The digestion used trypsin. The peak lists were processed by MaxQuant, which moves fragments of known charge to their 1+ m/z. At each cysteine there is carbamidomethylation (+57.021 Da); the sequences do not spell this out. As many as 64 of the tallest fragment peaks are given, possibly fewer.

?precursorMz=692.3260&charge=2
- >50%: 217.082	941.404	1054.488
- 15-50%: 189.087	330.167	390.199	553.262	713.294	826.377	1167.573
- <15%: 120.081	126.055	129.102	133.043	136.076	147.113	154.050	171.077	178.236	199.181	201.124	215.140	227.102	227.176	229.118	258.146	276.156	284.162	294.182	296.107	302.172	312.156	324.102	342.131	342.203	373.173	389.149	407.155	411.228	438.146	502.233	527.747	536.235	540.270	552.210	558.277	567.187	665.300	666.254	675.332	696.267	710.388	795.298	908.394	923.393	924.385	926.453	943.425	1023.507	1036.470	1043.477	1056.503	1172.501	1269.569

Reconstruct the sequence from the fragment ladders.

Since the precursor at m/z 692.3260 has charge 2+, its neutral mass is 1382.637 Da.

From the C-terminus, the y series, with water plus one proton (19.018) as its origin:
y1 147.113: +128.095 = K
y2 276.156: +129.043 = E
y3 390.199: +114.043 = N
y4 553.262: +163.063 = Y
y5 713.294: +160.032 = C(+57.02)
y6 826.377: +113.083 = L/I
y7 941.404: +115.027 = D
y8 1054.488: +113.084 = L/I
y9 1167.573: +113.085 = L/I
Delta (MH+ - last y): 216.07 = tentatively D + T, or E + S, order unknown

With a proton (1.007) as the starting point, the b ladder from the N-terminus reads:
b2 217.082: +216.075 = tentatively D + T, or E + S, order unknown
b3 330.167: +113.085 = L/I
b5 558.277: +228.110 = tentatively D + L/I, or E + V, or M + P, order unknown

So far the sequence reads <216.075>LLDLCYNEK, with masses in place of the unread parts. Mass does not tell L from I, so L stands for either.

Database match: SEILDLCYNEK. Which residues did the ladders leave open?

Gap 216.075 -> SE (216.075)
The peptide's calculated mass is 1382.639 Da.

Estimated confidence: secure
Fragment assignments:
ion	m/z
y7	941.404
b2	217.082
y8	1054.488
y6	826.377
y5	713.294
b3	330.167
a2	189.087
y9	1167.573
y4	553.262
y3	390.199
internal-IL-28	199.181
internal-ILD	342.203
internal-DLC	389.149
y1	147.113
y3-17	373.173
y8-18	1036.470
internal-LD	229.118
y7-17	924.385
y2	276.156
internal-IL	227.176
internal-LD-28	201.124
y7-18	923.393
y5-17	696.267
internal-CYN	438.146
b5	558.277
internal-CYNE	567.187
imm(C(cam))	133.043
b5-18	540.270
y2-18	258.146
internal-CY	324.102
internal-LDLC	502.233
imm(Y)	136.076
b3-18	312.156
a3	302.172
y1-18	129.102
y4-17	536.235
internal-DLCY	552.210
internal-CY-28	296.107
y8^2	527.747
internal-YNE	407.155